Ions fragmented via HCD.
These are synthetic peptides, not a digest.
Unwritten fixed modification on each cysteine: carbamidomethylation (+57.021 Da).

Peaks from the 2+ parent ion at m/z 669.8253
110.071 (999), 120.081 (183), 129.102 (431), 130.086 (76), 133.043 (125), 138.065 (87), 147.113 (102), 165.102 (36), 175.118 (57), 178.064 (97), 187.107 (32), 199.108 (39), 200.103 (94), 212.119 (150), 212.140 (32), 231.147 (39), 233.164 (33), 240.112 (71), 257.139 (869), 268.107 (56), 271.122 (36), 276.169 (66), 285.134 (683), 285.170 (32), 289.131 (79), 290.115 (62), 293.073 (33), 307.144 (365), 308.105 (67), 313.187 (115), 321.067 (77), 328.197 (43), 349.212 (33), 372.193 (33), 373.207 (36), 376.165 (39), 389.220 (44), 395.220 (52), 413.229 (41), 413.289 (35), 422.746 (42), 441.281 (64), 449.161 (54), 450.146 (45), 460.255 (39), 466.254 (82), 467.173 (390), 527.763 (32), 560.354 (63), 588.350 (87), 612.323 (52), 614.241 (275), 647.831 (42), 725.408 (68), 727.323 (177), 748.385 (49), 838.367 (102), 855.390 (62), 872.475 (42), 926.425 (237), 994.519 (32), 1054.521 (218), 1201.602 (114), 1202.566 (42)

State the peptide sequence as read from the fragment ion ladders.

Precursor m/z 669.8253, charge 2+, neutral mass 1337.636 Da.

Take water plus a proton (19.018) as the start and read the y series from the C-terminus:
y1 147.113: +128.095 = K
y2 307.144: +160.031 = C(+57.02)
y3 467.173: +160.029 = C(+57.02)
y4 614.241: +147.068 = F
y5 727.323: +113.082 = L/I
y6 855.390: +128.067 = Q
y7 926.425: +71.035 = A
y8 1054.521: +128.096 = K
From the final y ion to the whole peptide (MH+): 284.12 = tentatively F + H, order unknown

Stepping through the b ions from the N-terminus, beginning from a proton (1.007):
b2 285.134: +284.127 = tentatively F + H, order unknown
b3 413.229: +128.095 = K
b5 612.323: +199.094 = tentatively A + Q, order unknown
b6 725.408: +113.085 = L/I
b7 872.475: +147.067 = F
Step from the final b ion to the whole peptide (MH+ - H2O): 448.16 = an unread stretch

These singly charged ions give only part of the sequence: {284.127}KAQLFCCK. Any L could be I.

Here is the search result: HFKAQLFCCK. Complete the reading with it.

The gap of 284.127 is HF, calculated 284.127.
The peptide's calculated mass is 1337.637 Da.

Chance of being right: 99%
Fragment ions: imm(H) (110.071), a2+ (257.139), b2+ (285.134), y1-H2O+ (129.102), y3+ (467.173), y2+ (307.144), y4+ (614.241), y7+ (926.425), y8+ (1054.521), imm(F) (120.081), y5+ (727.323), imm(C(cam)) (133.043), int(AQL) (313.187), y1+ (147.113), y6-NH3+ (838.367), int(AQ) (200.103), b4-H2O+ (466.254), y2-H2O+ (289.131), int(CC) (321.067), y1-NH3+ (130.086), b6+ (725.408), int(FC) (308.105), int(FK) (276.169), int(KAQL) (441.281), y2-NH3+ (290.115), y6+ (855.390), y3-H2O+ (449.161), b5+ (612.323), b3-H2O+ (395.220), y3-NH3+ (450.146), int(QLF) (389.220), int(KAQ) (328.197), b7+ (872.475), b3+ (413.229), int(AQLF) (460.255), int(CC-CO) (293.073), y8++ (527.763)